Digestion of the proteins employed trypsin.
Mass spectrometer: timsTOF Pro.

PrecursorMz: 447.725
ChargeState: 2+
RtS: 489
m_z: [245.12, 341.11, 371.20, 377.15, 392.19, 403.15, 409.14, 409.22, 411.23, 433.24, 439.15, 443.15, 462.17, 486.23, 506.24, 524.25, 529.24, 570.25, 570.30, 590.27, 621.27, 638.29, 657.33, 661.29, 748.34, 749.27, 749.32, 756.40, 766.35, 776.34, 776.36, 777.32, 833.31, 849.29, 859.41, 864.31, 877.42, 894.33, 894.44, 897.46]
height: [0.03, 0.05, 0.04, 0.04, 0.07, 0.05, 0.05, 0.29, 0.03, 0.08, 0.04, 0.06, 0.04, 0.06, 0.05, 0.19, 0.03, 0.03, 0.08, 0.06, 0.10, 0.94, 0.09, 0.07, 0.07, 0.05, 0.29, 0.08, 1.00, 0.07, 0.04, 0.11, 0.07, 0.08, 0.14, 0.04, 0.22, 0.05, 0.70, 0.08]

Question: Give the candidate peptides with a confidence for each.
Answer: KQNDFSR - secure

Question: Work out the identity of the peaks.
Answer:
| m/z | ion |
|---|---|
| 245.12 | y2-NH3 |
| 371.20 | b3 |
| 377.15 | int NDF |
| 392.19 | y3-NH3 |
| 409.22 | y3 |
| 486.23 | b4 |
| 506.24 | y4-H2O |
| 524.25 | y4 |
| 621.27 | y5-NH3 |
| 638.29 | y5 |
| 748.34 | y6-H2O |
| 749.32 | y6-NH3 |
| 766.35 | y6 |
| 894.44 | p |

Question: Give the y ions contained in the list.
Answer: y3, y4, y5 and y6.

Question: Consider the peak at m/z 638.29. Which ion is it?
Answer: m/z 638.29, ion y5, the last 5 residues (NDFSR), charge 1+.

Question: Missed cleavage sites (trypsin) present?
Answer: 1; cleavage was missed after K1.